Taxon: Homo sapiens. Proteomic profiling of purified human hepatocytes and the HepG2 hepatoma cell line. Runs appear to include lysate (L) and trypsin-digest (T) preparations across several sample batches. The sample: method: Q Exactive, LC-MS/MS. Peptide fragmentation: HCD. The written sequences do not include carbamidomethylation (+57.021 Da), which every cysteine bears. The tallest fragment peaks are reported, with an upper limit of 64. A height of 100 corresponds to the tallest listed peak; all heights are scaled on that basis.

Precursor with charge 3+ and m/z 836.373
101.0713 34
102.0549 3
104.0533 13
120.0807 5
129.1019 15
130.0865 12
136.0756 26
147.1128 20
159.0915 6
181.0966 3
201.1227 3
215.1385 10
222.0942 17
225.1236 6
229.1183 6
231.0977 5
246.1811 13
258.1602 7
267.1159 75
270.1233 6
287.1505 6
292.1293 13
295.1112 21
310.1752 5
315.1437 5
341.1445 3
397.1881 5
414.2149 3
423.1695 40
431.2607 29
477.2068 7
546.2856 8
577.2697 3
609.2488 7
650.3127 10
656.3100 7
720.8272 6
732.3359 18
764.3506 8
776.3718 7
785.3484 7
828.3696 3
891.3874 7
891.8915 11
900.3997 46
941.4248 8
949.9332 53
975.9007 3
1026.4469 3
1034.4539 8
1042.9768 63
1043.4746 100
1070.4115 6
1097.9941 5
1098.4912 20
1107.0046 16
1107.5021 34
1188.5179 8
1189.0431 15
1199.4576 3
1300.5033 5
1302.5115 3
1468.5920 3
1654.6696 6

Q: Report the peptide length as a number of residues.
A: Number of residues: 20.

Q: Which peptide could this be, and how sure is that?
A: MYQWVETEESREYTEDGQVK
P(correct): 99%

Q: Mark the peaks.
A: 101.0713 (imm(Q)) | 102.0549 (imm(E)) | 104.0533 (imm(M)) | 129.1019 (y1-18) | 130.0865 (y1-17) | 136.0756 (imm(Y)) | 147.1128 (y1) | 159.0915 (imm(W)) | 201.1227 (internal VE-28) | 229.1183 (internal VE) | 231.0977 (internal ET) | 246.1811 (y2) | 267.1159 (a2) | 287.1505 (internal QW-28) | 292.1293 (internal YQ) | 295.1112 (b2) | 315.1437 (internal QW) | 414.2149 (internal QWV) | 423.1695 (b3) | 431.2607 (y4) | 546.2856 (y5) | 609.2488 (b4) | 656.3100 (y11(2+)) | 720.8272 (y12(2+)) | 776.3718 (y7) | 785.3484 (y13(2+)) | 891.3874 (y15-18(2+)) | 891.8915 (y15-17(2+)) | 900.3997 (y15(2+)) | 941.4248 (y16-17(2+)) | 949.9332 (y16(2+)) | 1034.4539 (y17-17(2+)) | 1042.9768 (y17(2+)) | 1043.4746 (y17(2+) isotope) | 1097.9941 (y18-18(2+)) | 1098.4912 (y18-17(2+)) | 1107.0046 (y18(2+)) | 1107.5021 (y18(2+) isotope)

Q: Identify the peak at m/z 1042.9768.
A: The peak at m/z 1042.9768 comes from y17(2+), that is, the last 17 residues (WVETEESREYTEDGQVK), charge 2+.

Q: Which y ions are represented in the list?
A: y1, y2, y4, y5, y7, y11, y12, y13, y15, y16, y17 and y18.